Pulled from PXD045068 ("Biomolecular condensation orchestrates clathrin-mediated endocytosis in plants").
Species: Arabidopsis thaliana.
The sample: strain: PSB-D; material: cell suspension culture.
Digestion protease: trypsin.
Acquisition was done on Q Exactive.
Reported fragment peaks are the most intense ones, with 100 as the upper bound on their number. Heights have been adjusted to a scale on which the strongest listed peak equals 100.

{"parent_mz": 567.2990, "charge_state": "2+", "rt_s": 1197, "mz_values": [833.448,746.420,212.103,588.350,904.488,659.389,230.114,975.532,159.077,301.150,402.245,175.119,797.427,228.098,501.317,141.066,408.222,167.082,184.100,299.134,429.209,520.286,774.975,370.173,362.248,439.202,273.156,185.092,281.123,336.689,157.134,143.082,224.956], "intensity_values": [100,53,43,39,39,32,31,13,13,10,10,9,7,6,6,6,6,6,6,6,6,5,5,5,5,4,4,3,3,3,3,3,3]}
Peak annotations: y1 +R 175.12 | y3 +QV 402.25 | y4 +V 501.32 | y5 +S 588.35 | y6 +A 659.39 | y7 +S 746.42 | y8 +S 833.45 | y9 +A 904.49 | y10 +A 975.53 | b2 +AS 159.08 | b3 +A 230.11 | b4 +A 301.15 | y8-H2O 2+ 408.22 | b2-H2O 141.07 | b3-H2O 212.10 | b5-H2O 370.17 | a4 273.16 | internal AA 143.08
Plausible peptides: {"ASAASSASVQVR": "confident"}
PTMs: none; Elemental formula: C45H80N16O18; Precursor error: -0.2 ppm; Matched intensity: 85%; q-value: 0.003; Residues the ladder does not order: A1-S2, Q10-V11